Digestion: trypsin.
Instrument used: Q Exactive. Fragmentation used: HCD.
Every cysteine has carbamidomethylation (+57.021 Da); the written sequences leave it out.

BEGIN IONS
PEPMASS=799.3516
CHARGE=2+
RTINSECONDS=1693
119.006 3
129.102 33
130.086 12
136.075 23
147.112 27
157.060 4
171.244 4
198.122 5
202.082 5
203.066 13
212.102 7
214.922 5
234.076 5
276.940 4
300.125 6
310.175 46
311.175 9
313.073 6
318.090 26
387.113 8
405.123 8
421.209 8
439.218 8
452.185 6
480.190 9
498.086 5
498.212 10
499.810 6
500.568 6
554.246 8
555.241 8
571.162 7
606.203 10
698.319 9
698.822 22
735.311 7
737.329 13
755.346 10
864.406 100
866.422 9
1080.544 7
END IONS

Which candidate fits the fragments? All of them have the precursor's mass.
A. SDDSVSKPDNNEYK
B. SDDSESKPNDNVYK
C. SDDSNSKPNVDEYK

It's C: SDDSNSKPNVDEYK. Number of matched b and y ions: 7 for A, 6 for B and 10 for C.

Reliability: very strong, 99%
Fragment annotation: y1-H2O 129.102, y1-NH3 130.086, imm Y 136.075, y1 147.112, int(SN) 202.082, b2 203.066, int(PN) 212.102, y2 310.175, b3 318.090, b4-H2O 387.113, b4 405.123, y3-H2O 421.209, y3 439.218, y4 554.246, int(PNVDE) 555.241, b6 606.203, y12²⁺ 698.319, y7 864.406